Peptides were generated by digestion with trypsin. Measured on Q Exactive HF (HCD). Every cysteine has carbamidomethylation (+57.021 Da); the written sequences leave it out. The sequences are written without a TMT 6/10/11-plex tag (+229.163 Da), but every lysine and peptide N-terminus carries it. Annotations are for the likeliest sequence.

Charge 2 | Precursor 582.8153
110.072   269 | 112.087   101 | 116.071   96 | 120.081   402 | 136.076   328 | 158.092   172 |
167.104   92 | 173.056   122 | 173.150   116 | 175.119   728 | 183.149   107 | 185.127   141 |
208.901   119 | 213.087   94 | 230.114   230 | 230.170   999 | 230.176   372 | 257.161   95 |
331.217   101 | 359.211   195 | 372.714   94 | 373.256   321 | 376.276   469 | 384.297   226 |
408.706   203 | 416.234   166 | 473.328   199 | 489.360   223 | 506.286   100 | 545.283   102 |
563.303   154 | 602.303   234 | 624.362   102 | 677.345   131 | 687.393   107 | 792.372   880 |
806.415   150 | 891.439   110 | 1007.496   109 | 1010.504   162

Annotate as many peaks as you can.
175.119 (y1 +R); 373.256 (y3 +VV); 806.415 (y7); 359.211 (b1 +E); 416.234 (b2 +G); 563.303 (b3 +F); 677.345 (b4 +N); 792.372 (b5 +D); 891.439 (b6 +V); 158.092 (y1-NH3); 257.161 (y2-NH3); 331.217 (a1); 112.087 (imm R-NH3); 120.081 (imm F); 230.170 (cleaved tag)

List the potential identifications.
{"EGFNDVVR": 0.99}